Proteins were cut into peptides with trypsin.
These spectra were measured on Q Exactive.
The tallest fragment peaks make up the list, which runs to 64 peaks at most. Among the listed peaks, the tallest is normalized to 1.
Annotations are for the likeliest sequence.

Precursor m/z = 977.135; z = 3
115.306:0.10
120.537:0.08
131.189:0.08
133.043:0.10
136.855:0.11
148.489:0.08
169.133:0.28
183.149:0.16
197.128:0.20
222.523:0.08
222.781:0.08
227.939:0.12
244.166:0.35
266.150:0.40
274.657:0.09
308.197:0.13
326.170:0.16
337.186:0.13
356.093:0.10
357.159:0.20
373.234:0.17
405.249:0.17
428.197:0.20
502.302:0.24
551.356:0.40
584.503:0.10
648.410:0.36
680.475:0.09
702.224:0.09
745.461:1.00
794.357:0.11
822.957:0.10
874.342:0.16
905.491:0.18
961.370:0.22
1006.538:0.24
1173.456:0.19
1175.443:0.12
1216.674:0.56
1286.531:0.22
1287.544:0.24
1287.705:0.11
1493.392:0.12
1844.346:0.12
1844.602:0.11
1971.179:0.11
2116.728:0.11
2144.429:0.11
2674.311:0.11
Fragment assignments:
* 745.461 = y7
* 1216.674 = y11
* 551.356 = y5
* 648.410 = y6
* 244.166 = y2
* 169.133 = internal PV-CO
* 1287.544 = b11 13C
* 502.302 = internal PPPPI
* 1006.538 = y9
* 1286.531 = b11
* 961.370 = b8
* 197.128 = internal PV
* 428.197 = internal PVC(+57.02)A
* 357.159 = internal PVC(+57.02)
* 1173.456 = b10
* 905.491 = y8
* 373.234 = y7^2+
* 405.249 = internal PPPI
* 874.342 = b7
* 326.170 = internal PDL
* 308.197 = internal PPI
* 1287.705 = y12
* 133.043 = C(cam) immonium
* 356.093 = b3-H2O
Possible identities:
1. C(+39.99)TEEGKWSPDLPVC(+57.02)APITC(+57.02)PPPPIPK: toss-up